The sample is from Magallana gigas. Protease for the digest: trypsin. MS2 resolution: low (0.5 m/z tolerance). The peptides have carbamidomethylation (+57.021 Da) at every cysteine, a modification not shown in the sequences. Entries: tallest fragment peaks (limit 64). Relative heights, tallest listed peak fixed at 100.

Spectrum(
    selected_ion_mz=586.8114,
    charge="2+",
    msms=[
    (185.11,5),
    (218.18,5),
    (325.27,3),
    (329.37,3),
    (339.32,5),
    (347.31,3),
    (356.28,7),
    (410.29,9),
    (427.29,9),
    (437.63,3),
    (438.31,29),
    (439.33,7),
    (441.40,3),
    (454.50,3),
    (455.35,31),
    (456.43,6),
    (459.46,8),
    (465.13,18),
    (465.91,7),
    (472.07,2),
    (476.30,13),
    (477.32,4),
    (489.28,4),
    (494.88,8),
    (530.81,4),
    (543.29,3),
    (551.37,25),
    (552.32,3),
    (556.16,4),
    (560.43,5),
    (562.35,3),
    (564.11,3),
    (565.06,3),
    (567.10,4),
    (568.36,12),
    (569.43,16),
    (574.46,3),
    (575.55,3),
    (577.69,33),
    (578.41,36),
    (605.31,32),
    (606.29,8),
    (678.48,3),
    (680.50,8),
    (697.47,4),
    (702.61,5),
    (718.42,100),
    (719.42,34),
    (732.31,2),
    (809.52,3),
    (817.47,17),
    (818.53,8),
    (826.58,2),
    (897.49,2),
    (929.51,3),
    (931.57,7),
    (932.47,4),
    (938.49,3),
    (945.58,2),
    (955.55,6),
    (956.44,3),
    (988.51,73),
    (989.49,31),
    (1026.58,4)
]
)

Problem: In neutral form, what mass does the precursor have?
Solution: M = (m/z − 1.00728) × 2 = 1171.608 Da.

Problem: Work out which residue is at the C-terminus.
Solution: Residue: lysine (K).

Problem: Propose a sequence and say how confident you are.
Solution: ALGNVLEEEAK
ID confidence: near certain

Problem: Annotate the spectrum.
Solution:
218.18	y2
347.31	y3
476.30	y4
605.31	y5
718.42	y6
817.47	y7
931.57	y8
988.51	y9
494.88	y9^2+
185.11	b2
356.28	b4
455.35	b5
568.36	b6
697.47	b7
826.58	b8
955.55	b9
1026.58	b10
339.32	b4-NH3
438.31	b5-NH3
680.50	b7-NH3
809.52	b8-NH3
938.49	b9-NH3
427.29	a5
551.37	b6-NH3 or y10^2+
577.69	precursor-H2O^2+
439.33	b5-NH3 iso1
456.43	b5 iso1
477.32	y4 iso1
606.29	y5 iso1
719.42	y6 iso1
818.53	y7 iso1
932.47	y8 iso1
956.44	b9 iso1
989.49	y9 iso1

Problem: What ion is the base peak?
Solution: The peak at m/z 718.42 belongs to y6, i.e. the last 6 residues (LEEEAK), charge 1+.

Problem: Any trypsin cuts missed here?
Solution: No site was missed.

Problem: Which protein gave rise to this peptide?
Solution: UspA domain-containing protein (CGI_10007259, K1P878), residues 59 to 69; number of other genes with the same peptide: 3.

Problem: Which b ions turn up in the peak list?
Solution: b2, b4, b5, b6, b7, b8, b9 and b10.